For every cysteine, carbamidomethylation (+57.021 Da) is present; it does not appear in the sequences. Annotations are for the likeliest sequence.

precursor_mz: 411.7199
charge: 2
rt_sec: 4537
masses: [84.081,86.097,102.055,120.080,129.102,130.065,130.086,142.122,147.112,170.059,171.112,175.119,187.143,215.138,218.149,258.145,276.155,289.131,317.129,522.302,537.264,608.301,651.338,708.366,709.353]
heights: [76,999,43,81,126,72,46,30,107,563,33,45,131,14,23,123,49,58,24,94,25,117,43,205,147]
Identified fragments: immonium L/I 86.10 | a2 187.14 | y1-H2O 129.10 | y2-H2O 258.15 | y5 608.30 | y1 147.11 | immonium F 120.08 | immonium K-NH3 84.08 | y2 276.16 | y1-NH3 130.09 | immonium E 102.06 | y4 537.26 | b2 215.14
Peptide matches:
1. TIANFEK (confidence 90%)
Formula: C37H59N9O12 | Calculated monoisotopic mass: 821.4283 Da | Error: -3.7 ppm | Bond coverage: 4 of 6 | Observed mass: 821.425 Da | Order not fixed by the main ion series: T1-I2, N4-F5

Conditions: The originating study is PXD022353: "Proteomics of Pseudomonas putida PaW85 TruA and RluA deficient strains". Material from Pseudomonas putida KT2440 was analysed. Recorded for this sample: strain: PaW85 (KT2440 isogenic); material: whole cells; genotype: rluA deletion; medium: M9 glucose + casamino acids; time: mid-log phase. Peptides were generated by digestion with trypsin. Instrument = LTQ Orbitrap XL.